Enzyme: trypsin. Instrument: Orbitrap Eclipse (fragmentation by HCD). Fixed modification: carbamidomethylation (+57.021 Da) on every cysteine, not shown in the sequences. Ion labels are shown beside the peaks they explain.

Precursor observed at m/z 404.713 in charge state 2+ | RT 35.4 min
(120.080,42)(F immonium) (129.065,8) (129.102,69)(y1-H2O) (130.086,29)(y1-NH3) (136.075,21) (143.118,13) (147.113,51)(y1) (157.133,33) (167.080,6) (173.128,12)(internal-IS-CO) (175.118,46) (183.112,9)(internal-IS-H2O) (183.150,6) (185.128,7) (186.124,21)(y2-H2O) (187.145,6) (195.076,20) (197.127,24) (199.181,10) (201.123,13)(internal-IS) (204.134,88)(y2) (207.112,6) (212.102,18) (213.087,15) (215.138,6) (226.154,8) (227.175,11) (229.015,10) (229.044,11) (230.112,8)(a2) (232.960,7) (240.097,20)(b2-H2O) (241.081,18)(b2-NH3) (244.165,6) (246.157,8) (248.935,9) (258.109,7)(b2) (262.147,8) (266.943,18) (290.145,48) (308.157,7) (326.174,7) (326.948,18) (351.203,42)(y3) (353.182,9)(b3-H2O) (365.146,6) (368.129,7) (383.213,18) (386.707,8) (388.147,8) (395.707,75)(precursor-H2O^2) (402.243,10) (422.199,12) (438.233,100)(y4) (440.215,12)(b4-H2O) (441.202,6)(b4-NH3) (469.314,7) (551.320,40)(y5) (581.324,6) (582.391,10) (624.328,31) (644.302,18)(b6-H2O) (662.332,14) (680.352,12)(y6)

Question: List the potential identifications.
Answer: QEISFGK
Confidence: secure
Other possibilities: none close

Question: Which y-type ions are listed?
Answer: y1, y2, y3, y4, y5 and y6.